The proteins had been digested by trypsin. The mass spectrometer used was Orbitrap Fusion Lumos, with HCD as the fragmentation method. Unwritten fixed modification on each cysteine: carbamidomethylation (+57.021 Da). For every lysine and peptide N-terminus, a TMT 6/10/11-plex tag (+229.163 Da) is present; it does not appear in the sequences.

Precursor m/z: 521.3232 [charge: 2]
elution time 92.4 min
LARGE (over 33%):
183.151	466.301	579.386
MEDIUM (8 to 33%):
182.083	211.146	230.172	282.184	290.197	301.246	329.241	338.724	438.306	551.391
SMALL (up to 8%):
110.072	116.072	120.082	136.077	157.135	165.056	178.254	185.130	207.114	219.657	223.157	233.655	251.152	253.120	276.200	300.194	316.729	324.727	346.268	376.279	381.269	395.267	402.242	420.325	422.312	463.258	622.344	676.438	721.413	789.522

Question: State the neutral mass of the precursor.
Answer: Multiplying (m/z − 1.00728) by 2 gives a neutral mass of 1040.632 Da.

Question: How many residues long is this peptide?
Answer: The peptide has 7 residues.

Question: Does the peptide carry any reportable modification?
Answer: No, none.

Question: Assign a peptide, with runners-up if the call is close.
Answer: VHIPLAY
Probability: 98%
Other possibilities: none found

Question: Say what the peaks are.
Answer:
  110.072 imm H
  136.077 imm Y
  157.135 int. LA-CO
  182.083 y1
  183.151 int. IP-CO
  185.130 int. LA
  211.146 int. IP
  223.157 int. HI-CO
  230.172 whole tag
  251.152 int. HI
  253.120 y2
  282.184 int. PLA
  301.246 a1
  329.241 b1
  338.724 b4 2+
  395.267 b5 2+
  438.306 a2
  463.258 y4
  466.301 b2
  551.391 a3
  579.386 b3
  676.438 b4
  789.522 b5

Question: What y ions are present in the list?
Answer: y1, y2 and y4.

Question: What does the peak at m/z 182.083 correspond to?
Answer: The peak at m/z 182.083 is the ion y1, which here means the last residue (Y), charge 1+.

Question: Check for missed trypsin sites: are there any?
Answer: None present.

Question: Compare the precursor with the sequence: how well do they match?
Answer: Theoretical m/z 521.3184; mass error +9.3 ppm.